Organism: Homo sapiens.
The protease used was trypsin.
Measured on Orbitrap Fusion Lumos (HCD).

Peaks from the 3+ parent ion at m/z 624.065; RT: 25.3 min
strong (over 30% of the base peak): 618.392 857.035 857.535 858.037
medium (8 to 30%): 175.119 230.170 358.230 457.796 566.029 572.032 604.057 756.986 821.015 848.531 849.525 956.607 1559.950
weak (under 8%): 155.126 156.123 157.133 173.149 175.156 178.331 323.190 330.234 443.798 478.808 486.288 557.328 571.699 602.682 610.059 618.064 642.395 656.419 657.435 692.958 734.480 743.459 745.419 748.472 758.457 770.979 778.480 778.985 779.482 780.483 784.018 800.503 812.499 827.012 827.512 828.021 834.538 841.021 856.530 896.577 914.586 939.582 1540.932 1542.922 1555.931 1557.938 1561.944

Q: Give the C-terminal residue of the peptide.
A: Arginine (R).

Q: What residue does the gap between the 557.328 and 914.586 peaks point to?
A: The peaks are 357.258 apart, matching lysine (K) with a TMT 6/10/11-plex tag with residue mass 357.258.

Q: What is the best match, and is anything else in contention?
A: (tmt)-QQAK(tmt)PVK(tmt)VER - high

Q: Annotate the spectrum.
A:
y1+: 175.119
intact tag: 230.170
a1+: 330.234
b1+: 358.230
b4++: 457.796
y6++: 478.808
b2+: 486.288
b3+: 557.328
p-H2O+++: 618.064
p-NH3+++: 618.392
y7++: 657.435
y8++: 692.958
b7++: 734.480
y4-NH3+: 743.459
y9-NH3++: 748.472
y9++: 756.986
b8++: 784.018
b9++: 848.531
b4-H2O+: 896.577
b4+: 914.586
y6-NH3+: 939.582
y6+: 956.607

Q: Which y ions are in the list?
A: y1, y6, y7, y8 and y9.

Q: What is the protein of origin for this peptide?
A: Hepatoma-derived growth factor-related protein 2 (HDGFL2, Q7Z4V5), residues 440 to 449.

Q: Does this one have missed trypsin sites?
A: 1: after K7.